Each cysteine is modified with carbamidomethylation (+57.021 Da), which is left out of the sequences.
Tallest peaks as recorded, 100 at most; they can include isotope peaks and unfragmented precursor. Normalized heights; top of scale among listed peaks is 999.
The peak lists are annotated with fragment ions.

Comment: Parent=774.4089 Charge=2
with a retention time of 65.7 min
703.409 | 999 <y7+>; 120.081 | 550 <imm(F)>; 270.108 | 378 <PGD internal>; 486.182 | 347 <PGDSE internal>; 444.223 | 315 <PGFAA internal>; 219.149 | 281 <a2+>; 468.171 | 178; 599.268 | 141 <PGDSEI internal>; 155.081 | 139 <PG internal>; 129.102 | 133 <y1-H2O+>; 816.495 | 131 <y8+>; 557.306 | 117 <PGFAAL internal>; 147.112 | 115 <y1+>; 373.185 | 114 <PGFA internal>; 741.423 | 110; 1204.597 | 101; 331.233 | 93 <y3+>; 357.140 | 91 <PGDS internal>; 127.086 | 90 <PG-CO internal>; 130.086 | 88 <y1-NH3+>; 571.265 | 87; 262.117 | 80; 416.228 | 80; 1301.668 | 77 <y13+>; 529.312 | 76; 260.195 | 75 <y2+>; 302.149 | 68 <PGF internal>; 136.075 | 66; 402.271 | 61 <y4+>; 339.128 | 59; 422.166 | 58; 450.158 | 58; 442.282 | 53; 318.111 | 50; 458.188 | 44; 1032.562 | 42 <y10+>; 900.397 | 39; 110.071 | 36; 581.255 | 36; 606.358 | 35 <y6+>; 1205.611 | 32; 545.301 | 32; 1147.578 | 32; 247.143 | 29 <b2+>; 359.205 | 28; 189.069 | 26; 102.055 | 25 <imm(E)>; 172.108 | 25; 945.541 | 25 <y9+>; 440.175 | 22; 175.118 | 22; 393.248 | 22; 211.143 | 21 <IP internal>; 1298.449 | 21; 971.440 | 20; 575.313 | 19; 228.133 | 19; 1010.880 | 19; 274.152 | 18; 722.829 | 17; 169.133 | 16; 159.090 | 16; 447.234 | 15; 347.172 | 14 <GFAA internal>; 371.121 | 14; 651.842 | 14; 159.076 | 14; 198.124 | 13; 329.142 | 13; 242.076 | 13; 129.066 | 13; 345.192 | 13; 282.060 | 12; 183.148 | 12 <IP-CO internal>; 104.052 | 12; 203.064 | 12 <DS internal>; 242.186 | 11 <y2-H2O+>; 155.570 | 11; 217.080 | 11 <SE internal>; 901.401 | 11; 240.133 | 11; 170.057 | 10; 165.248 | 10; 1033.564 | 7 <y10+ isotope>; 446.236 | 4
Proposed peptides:
  FVPGDSEIPGFAALK: 99%
Mods: none | Monoisotopic mass: 1546.8031 Da | Error: +0.1 ppm | Backbone bonds with an ion: 10 of 14 | Residues whose order the peaks leave open: F1-V2, P3-D5, G10-F11

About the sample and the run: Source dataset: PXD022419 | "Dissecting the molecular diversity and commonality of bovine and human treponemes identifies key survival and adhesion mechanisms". Sample conditions: material: cell pellet. Proteins were proteolysed with trypsin. Mass spectrometer used: Q Exactive.